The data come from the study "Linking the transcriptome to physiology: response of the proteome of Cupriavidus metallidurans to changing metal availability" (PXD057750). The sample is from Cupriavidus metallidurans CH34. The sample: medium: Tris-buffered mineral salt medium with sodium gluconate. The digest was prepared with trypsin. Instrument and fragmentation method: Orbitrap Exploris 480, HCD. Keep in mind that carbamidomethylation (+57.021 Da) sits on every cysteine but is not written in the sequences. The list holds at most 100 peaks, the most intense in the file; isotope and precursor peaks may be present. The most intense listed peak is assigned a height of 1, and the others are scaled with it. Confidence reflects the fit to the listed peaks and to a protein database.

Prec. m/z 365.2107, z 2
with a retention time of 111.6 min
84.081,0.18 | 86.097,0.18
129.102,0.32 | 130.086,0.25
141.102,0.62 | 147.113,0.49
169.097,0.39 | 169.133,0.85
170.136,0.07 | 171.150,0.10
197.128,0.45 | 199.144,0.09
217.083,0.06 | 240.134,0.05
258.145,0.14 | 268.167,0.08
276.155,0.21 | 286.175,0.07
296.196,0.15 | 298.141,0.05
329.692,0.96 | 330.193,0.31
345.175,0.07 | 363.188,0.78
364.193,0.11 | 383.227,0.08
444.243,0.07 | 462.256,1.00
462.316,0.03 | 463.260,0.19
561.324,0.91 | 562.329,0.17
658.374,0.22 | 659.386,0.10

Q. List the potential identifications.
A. APVVSEK (prob. 0.99)

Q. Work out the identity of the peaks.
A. 462.256 y4+, 329.692 y6++, 561.324 y5+, 169.133 PV-CO internal, 363.188 y3+, 141.102 a2+, 147.113 y1+, 197.128 PV internal, 169.097 b2+, 129.102 y1-H2O+, 330.193 y6++ iso1, 130.086 y1-NH3+, 658.374 y6+, 276.155 y2+, 463.260 y4+ iso1, 84.081 imm(K-NH3), 562.329 y5+ iso1, 296.196 PVV internal, 258.145 y2-H2O+, 364.193 y3+ iso1, 171.150 VV-CO internal, 199.144 VV internal, 268.167 b3+, 383.227 PVVS internal, 444.243 y4-H2O+, 345.175 y3-H2O+, 286.175 VVS internal, 170.136 PV-CO internal iso1, 217.083 SE internal

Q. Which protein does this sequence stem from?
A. Large ribosomal subunit protein uL23 (rplW, Q1LI39), residues 17 to 23.

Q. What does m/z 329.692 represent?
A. That peak, m/z 329.692, is y6++: the last 6 residues (PVVSEK), charge 2+.

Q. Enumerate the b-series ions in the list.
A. b2 and b3.

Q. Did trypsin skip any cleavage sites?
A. No.